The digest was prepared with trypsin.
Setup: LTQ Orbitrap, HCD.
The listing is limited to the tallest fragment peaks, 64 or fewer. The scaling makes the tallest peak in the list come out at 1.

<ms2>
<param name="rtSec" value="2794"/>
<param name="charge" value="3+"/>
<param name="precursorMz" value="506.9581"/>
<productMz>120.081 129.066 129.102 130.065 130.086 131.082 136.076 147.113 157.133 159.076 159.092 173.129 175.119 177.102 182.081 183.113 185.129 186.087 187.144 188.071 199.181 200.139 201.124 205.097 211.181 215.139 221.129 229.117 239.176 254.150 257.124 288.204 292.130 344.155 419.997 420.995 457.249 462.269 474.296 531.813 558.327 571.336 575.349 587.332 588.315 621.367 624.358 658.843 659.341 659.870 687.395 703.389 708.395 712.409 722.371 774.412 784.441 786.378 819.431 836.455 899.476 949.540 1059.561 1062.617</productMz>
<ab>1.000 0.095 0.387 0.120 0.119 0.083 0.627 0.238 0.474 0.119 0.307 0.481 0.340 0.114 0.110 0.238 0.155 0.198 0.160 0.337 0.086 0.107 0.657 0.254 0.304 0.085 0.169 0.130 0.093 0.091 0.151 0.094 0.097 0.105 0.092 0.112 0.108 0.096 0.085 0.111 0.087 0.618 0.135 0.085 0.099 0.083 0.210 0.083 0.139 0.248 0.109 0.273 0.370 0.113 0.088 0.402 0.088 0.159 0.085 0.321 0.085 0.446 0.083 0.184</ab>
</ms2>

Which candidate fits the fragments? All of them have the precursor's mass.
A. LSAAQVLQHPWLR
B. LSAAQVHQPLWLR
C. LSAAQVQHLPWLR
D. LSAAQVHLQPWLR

Answer A: LSAAQVLQHPWLR.

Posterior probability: 99%
Fragment ions: {"159.092": "imm W", "173.129": "a2", "175.119": "y1", "183.113": "b2-H2O", "201.124": "b2", "254.150": "b3-H2O", "288.204": "y2", "571.336": "y4", "624.358": "y10²⁺", "659.870": "y11²⁺", "703.389": "y12²⁺", "708.395": "y5", "819.431": "y6-NH3", "836.455": "y6", "949.540": "y7"}